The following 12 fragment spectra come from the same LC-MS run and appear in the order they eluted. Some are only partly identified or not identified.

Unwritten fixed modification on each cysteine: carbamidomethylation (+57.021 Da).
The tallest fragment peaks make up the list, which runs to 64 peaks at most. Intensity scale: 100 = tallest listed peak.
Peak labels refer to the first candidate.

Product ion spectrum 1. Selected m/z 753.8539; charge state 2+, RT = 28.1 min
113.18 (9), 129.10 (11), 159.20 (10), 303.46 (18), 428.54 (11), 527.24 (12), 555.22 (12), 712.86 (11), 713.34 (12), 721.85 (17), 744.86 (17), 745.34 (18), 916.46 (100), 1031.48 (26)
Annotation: y8 at 916.46 | y9 at 1031.48 | parent-CH4SO++ at 721.85 | parent-H2O++ at 744.86 | parent-NH3++ at 745.34
Suggested sequence: EAM(+15.99)KDPQTFGNPR (60%)

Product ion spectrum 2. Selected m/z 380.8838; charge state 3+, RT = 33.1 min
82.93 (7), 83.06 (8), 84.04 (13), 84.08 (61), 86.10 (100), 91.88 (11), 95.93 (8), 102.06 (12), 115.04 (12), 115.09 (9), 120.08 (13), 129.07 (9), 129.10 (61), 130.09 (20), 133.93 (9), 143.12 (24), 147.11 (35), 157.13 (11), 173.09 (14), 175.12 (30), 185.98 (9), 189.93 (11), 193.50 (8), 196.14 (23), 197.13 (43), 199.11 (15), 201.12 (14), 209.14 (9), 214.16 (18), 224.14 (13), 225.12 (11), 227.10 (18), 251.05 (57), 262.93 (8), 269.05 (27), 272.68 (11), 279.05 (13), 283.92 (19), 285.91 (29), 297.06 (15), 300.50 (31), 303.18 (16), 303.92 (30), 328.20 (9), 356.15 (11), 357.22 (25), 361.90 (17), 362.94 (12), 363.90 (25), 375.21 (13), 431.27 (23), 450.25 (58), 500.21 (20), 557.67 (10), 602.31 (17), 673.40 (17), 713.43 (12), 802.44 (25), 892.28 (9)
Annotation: y1 at 175.12 | y2 at 303.18 | y3 at 431.27 | y4++ at 272.68 | y5 at 673.40 | y6 at 802.44 | y7++ at 450.25 | y7+++ at 300.50 | y5-H2O++ at 328.20 | b2-H2O at 224.14 | b2-NH3 at 225.12 | a2 at 214.16 | parent-NH3+++ at 375.21 | Imm-E-H2O at 84.04 | Imm-K-NH3 at 84.08 | Imm-L/I at 86.10 | Imm-E at 102.06
Suggested sequence: QLPEEIKQR (99%)
Error: -0.3 ppm | Backbone bonds with an ion: 7 of 8 | Protein: UV DNA damage endonuclease (uvsE, A0ABM5M215) | Protein's organism: Bacillus atrophaeus | Residues whose order the peaks leave open: Q1-L2

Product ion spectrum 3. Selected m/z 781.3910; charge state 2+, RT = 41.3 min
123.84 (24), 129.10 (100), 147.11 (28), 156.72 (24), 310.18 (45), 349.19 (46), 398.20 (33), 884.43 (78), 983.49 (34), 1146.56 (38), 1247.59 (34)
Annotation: y1 at 147.11 | y2 at 310.18 | y8 at 884.43 | y9 at 983.49 | y10 at 1146.56 | y1-H2O at 129.10 | b4-H2O at 398.20
Suggested sequence: EGKTYVGTTDTVYK (90%)
Error: +0.2 ppm | Backbone bonds with an ion: 5 of 13 | Protein: Glycerol-3-phosphate dehydrogenase (BATR1942_02250, A0ABM5LUL1) | Protein's organism: Bacillus atrophaeus | Residues whose order the peaks leave open: E1-T4, G7-V12

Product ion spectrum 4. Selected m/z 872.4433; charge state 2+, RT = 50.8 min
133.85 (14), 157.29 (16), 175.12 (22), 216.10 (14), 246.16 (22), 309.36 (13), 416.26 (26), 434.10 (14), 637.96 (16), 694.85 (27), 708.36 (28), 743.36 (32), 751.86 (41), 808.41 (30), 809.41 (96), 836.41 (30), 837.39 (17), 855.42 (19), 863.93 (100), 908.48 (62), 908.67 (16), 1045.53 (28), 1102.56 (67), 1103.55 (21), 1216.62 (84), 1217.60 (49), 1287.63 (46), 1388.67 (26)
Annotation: y1 at 175.12 | y2 at 246.16 | y4 at 416.26 | y6 at 708.36 | y7 at 809.41 | y8 at 908.48 | y9 at 1045.53 | y10 at 1102.56 | y11 at 1216.62 | y12 at 1287.63 | y13 at 1388.67 | y13++ at 694.85 | y14++ at 751.86 | y15++ at 808.41 | b9 at 836.41 | y14-NH3++ at 743.36 | parent-NH3++ at 863.93 | NT internal at 216.10
Suggested sequence: AGLNTANGHVTYEAVAR (99%)
Error: +1.2 ppm | Backbone bonds with an ion: 13 of 16 | Protein: Alanine dehydrogenase (BATR1942_13785, A0ABM5M0W5) | Protein's organism: Bacillus atrophaeus | Residues whose order the peaks leave open: A1-G2, Y12-E13, A14-V15

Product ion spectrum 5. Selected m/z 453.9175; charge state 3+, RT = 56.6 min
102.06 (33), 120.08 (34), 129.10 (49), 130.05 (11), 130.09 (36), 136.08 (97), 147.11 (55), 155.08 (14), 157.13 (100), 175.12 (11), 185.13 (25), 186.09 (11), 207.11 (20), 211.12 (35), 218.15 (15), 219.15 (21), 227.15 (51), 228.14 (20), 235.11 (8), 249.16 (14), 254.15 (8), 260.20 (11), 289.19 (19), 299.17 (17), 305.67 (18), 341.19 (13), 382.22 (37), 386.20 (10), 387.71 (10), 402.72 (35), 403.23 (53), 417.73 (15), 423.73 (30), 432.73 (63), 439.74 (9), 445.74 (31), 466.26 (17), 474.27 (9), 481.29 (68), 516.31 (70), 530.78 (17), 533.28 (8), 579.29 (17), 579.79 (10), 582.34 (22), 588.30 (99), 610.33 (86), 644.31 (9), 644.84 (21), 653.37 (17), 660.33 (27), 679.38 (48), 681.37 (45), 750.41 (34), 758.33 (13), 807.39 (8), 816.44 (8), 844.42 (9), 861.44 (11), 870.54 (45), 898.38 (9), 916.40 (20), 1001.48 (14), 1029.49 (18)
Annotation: y1 at 147.11 | y2 at 218.15 | y3 at 289.19 | y4 at 403.23 | y5 at 516.31 | y6 at 679.38 | y7 at 750.41 | b2 at 228.14 | b4 at 382.22 | b5 at 481.29 | b6 at 610.33 | b6++ at 305.67 | b7 at 681.37 | b7++ at 341.19 | b8 at 844.42 | y1-H2O at 129.10 | y1-NH3 at 130.09 | y4-NH3 at 386.20 | y8-H2O at 861.44 | b2-NH3 at 211.12 | a6 at 582.34 | a7 at 653.37 | PG internal at 155.08 | NA internal at 186.09 | AY-CO internal at 207.11 | AY internal at 235.11 | PGV internal at 254.15 | LNA internal at 299.17 | Imm-E at 102.06 | Imm-Y at 136.08
Suggested sequence: ARPGVEAYLNAAK (99%)
Error: +0.0 ppm | Backbone bonds with an ion: 10 of 12 | Protein: Phosphoglycolate phosphatase (BATR1942_02215, A0ABN3Z614) | Protein's organism: Bacillus atrophaeus | Residues whose order the peaks leave open: A1-R2, P3-G4

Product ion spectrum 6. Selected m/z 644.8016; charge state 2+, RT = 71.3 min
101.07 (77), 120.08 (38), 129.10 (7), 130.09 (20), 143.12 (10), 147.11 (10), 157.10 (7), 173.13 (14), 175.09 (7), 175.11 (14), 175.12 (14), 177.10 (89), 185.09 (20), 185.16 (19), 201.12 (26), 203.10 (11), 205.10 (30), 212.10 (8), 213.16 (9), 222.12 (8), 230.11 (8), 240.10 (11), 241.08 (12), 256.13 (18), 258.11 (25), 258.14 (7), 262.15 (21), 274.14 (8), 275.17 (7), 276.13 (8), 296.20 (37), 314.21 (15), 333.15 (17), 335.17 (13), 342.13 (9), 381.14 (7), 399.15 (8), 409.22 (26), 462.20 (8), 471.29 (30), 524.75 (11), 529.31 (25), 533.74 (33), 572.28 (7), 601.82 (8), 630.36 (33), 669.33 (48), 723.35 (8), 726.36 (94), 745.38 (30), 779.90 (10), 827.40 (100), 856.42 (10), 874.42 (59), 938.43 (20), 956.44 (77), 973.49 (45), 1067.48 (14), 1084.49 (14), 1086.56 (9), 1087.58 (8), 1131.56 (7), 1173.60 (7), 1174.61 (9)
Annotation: y1 at 175.12 | y2 at 262.15 | y3 at 409.22 | y4 at 572.28 | y5 at 669.33 | y5++ at 335.17 | y6 at 726.36 | y7 at 827.40 | y8 at 956.44 | y9 at 1084.49 | b2 at 205.10 | b3 at 333.15 | b4 at 462.20 | y8-H2O at 938.43 | y9-NH3 at 1067.48 | y9-H2O++ at 533.74 | a2 at 177.10 | QE-CO internal at 230.11 | QE-H2O internal at 240.10 | TGP internal at 256.13 | QE internal at 258.11 | FQ internal at 276.13 | Imm-Q at 101.07 | Imm-F at 120.08
Suggested sequence: GFQETGPYFSR (99%)
Error: +0.2 ppm | Backbone bonds with an ion: 9 of 10 | Protein: Spore copper-dependent laccase (Outer coat) (BATR1942_00660, A0ABN3Z8T9) | Protein's organism: Bacillus atrophaeus | Residues whose order the peaks leave open: G1-F2
Probable co-eluting peptide: ISIVEDTPGVTR (2+, m/z 643.85): b2 at 201.12 | b3 at 314.21 | y5 at 529.31 | y6 at 630.36 | y7 at 745.38 | y8 at 874.42 | y9 at 973.49 | y11 at 1173.60

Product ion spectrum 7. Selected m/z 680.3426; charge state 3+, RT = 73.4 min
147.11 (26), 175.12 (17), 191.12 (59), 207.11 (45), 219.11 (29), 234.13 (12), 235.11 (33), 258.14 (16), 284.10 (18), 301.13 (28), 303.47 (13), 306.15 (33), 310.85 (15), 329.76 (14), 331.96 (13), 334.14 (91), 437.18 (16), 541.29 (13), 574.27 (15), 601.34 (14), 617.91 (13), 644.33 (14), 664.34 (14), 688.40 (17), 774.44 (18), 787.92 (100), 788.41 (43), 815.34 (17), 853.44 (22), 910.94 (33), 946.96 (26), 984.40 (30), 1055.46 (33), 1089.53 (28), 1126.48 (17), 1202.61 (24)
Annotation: y1 at 147.11 | y7 at 774.44 | y10 at 1089.53 | y11 at 1202.61 | y14++ at 787.92 | y15++ at 853.44 | y16++ at 910.94 | b2 at 219.11 | b3 at 334.14 | b17++ at 946.96 | a2 at 191.12 | a3 at 306.15 | PFKID internal at 601.34
Suggested sequence: FADMPFKIDEASGHAFKK (90%)
Error: +3.8 ppm | Backbone bonds with an ion: 7 of 17 | Protein: tRNA uridine(34) hydroxylase (trhO, A0ABN3ZL41) | Protein's organism: Bacillus atrophaeus | Residues whose order the peaks leave open: F1-A2, P5-K7, D9-A11, S12-K17

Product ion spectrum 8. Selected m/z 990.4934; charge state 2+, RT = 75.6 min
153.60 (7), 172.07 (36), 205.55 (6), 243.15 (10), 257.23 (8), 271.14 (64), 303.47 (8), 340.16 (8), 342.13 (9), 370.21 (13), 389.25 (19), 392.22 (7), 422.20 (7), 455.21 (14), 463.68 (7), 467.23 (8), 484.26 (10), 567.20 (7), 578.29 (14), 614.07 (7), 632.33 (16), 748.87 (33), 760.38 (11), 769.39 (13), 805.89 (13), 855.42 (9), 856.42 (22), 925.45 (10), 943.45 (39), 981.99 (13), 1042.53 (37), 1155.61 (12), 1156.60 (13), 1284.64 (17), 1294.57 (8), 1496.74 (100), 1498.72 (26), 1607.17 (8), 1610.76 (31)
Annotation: y3 at 389.25 | y6 at 632.33 | y7 at 769.39 | y8 at 856.42 | y9 at 943.45 | y10 at 1042.53 | y11 at 1155.61 | y12 at 1284.64 | y14 at 1496.74 | y14++ at 748.87 | y15 at 1610.76 | y15++ at 805.89 | y16++ at 855.42 | b2 at 172.07 | b3 at 271.14 | b4 at 370.21 | b5 at 484.26 | y9-H2O at 925.45 | b5-NH3 at 467.23 | a3 at 243.15 | parent-NH3++ at 981.99 | PDEI internal at 455.21 | y11 isotope at 1156.60
Suggested sequence: GNVVNPDEIVSSHGADTLR (99%)
Error: +0.7 ppm | Backbone bonds with an ion: 12 of 18 | Protein: Leucine--tRNA ligase (leuS, A0ABM5M0D6) | Protein's organism: Bacillus atrophaeus | Residues whose order the peaks leave open: G1-N2, P6-D7, G14-D16, T17-R19

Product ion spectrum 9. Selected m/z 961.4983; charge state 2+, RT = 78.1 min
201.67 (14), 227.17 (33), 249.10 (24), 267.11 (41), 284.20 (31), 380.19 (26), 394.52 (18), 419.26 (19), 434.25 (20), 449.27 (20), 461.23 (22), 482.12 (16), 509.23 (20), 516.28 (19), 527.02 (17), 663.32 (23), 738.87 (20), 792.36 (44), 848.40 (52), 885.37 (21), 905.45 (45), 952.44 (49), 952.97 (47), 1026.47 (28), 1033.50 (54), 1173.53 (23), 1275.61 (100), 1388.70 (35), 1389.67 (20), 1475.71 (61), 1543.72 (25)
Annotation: y3 at 434.25 | y5 at 663.32 | y6 at 792.36 | y7 at 905.45 | y8 at 1033.50 | y10 at 1275.61 | y11 at 1388.70 | y12 at 1475.71 | y14++ at 848.40 | b2 at 227.17 | b3 at 284.20 | b5-H2O at 516.28 | parent-NH3++ at 952.97
Suggested sequence: LLGYSINQQIENDRMK (99%)
Error: +4.8 ppm | Backbone bonds with an ion: 10 of 15 | Protein: Global transcriptional regulator CodY (codY, A0ABM5LW92) | Protein's organism: Bacillus atrophaeus | Residues whose order the peaks leave open: N7-Q8, N12-D13, R14-K16

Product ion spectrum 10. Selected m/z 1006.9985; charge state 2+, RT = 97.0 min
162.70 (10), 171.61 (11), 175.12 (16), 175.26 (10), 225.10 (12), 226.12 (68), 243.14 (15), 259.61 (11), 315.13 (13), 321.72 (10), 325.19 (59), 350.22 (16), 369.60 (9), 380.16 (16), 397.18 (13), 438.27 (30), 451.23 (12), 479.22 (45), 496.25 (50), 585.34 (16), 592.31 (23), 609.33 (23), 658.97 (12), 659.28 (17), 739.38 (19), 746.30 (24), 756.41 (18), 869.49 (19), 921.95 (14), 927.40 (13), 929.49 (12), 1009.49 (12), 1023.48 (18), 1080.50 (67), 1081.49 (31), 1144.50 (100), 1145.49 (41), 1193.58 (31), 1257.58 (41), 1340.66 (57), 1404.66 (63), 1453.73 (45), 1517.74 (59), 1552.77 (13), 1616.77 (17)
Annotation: y1 at 175.12 | y5 at 659.28 | y6 at 746.30 | y10 at 1144.50 | y11 at 1257.58 | y12 at 1404.66 | y13 at 1517.74 | b4 at 397.18 | b5 at 496.25 | b6 at 609.33 | b7 at 756.41 | b8 at 869.49 | y9-CH4SO at 1023.48 | y10-CH4SO at 1080.50 | y11-CH4SO at 1193.58 | y12-CH4SO at 1340.66 | b4-NH3 at 380.16 | b5-NH3 at 479.22 | b6-NH3 at 592.31 | b7-NH3 at 739.38 | PQ internal at 226.12 | PQV internal at 325.19 | PQVI internal at 438.27 | PQVIF internal at 585.34
Suggested sequence: GNPQVIFIGNNISSSYM(+15.99)R (90%)
Error: +1.9 ppm | Backbone bonds with an ion: 8 of 17 | Protein: Glucose-6-phosphate isomerase (pgi, A0ABM5M0D8) | Protein's organism: Bacillus atrophaeus | Residues whose order the peaks leave open: G1-Q4, G9-I12, S14-M17

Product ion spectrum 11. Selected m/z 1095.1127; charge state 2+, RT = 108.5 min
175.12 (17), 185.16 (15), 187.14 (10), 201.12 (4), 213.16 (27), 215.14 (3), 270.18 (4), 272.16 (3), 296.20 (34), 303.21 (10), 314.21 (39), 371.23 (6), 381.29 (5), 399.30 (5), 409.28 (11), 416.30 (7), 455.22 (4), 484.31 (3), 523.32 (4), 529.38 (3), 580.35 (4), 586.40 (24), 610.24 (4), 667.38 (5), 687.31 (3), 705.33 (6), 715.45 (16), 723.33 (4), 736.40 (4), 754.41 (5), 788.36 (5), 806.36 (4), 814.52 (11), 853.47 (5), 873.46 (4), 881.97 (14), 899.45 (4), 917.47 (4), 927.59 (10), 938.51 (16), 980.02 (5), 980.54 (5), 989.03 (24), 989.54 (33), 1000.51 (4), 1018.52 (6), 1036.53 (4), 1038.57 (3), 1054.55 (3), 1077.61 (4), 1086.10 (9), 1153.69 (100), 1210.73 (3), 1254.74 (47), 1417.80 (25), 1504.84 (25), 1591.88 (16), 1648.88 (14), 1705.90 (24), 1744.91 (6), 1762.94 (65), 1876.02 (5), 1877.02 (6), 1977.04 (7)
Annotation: y1 at 175.12 | y2 at 303.21 | y3 at 416.30 | y4 at 529.38 | y5 at 586.40 | y6 at 715.45 | y7 at 814.52 | y8 at 927.59 | y10 at 1153.69 | y11 at 1254.74 | y12 at 1417.80 | y13 at 1504.84 | y14 at 1591.88 | y15 at 1648.88 | y16 at 1705.90 | y16++ at 853.47 | y17 at 1762.94 | y17++ at 881.97 | y18 at 1876.02 | y18++ at 938.51 | y19 at 1977.04 | y19++ at 989.03 | y20++ at 1038.57 | b2 at 213.16 | b3 at 314.21 | b5 at 484.31 | b11 at 1036.53 | y17-H2O at 1744.91 | y17-NH3++ at 873.46 | y19-H2O++ at 980.02 | b3-H2O at 296.20 | b4-H2O at 409.28 | b6-H2O at 523.32 | b7-H2O at 580.35 | b8-H2O at 667.38 | b9-H2O at 754.41 | b10-H2O at 917.47 | b11-H2O at 1018.52 | a2 at 185.16 | parent-H2O++ at 1086.10 | TI-CO internal at 187.14 | VT internal at 201.12 | TI internal at 215.14 | TIG internal at 272.16 | VTIG internal at 371.23 | y19++ isotope at 989.54 | y18 isotope at 1877.02
Suggested sequence: IVTIGGGSSYTPELVEGLIKR (99%)
Error: +0.2 ppm | Backbone bonds with an ion: 19 of 20 | Protein: 6-phospho-beta-glucosidase (BATR1942_17235, A0ABM5M2X5) | Protein's organism: Bacillus atrophaeus | Residues whose order the peaks leave open: P12-E13

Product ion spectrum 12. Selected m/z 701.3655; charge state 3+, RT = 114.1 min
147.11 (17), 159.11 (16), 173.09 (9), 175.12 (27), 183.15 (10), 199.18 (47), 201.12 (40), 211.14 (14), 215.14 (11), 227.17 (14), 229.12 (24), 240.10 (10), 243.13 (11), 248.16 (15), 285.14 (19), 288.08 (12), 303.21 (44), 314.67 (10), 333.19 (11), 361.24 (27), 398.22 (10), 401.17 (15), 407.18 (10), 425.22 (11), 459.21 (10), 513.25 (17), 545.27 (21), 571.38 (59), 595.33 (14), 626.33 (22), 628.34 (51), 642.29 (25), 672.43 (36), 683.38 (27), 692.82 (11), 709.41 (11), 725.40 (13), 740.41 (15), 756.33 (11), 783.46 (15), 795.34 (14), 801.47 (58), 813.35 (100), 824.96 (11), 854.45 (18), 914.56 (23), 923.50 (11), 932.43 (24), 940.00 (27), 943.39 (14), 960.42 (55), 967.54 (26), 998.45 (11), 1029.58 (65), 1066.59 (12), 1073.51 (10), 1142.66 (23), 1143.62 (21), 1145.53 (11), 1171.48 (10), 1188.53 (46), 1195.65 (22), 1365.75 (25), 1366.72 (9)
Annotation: y1 at 147.11 | y2 at 248.16 | y3 at 361.24 | y5 at 571.38 | y6 at 672.43 | y7 at 801.47 | y8 at 914.56 | y9 at 1029.58 | y10 at 1142.66 | b2 at 285.14 | b3 at 398.22 | b4 at 513.25 | b5 at 642.29 | b6 at 756.33 | b7 at 813.35 | b7++ at 407.18 | b8 at 960.42 | b9 at 1073.51 | b10 at 1188.53 | y7-H2O at 783.46 | b7-H2O at 795.34 | b8-NH3 at 943.39 | a8 at 932.43 | PI-CO internal at 183.15 | IL-CO internal at 199.18 | LD-CO internal at 201.12 | PI internal at 211.14 | LT internal at 215.14 | IL internal at 227.17 | LD internal at 229.12 | IE internal at 243.13 | DIET internal at 459.21
Suggested sequence: HFLDENGFLDIETPILTK (99%)
Error: +0.7 ppm | Backbone bonds with an ion: 15 of 17 | Protein: Aspartate--tRNA(Asp/Asn) ligase (aspS, A0ABM5LZS3) | Protein's organism: Bacillus atrophaeus | Residues whose order the peaks leave open: H1-F2, P14-I15

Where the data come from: Sample from Bacillus atrophaeus ATCC 9372. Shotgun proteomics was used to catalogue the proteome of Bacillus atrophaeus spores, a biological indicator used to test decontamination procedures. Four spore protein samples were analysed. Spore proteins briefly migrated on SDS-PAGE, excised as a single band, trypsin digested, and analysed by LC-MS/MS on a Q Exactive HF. Experimental condition: strain: ATCC 9372; material: spores; extract: SDS-PAGE single band, trypsin digest. The protein sample was treated with trypsin for digestion. Instrument | Q Exactive HF.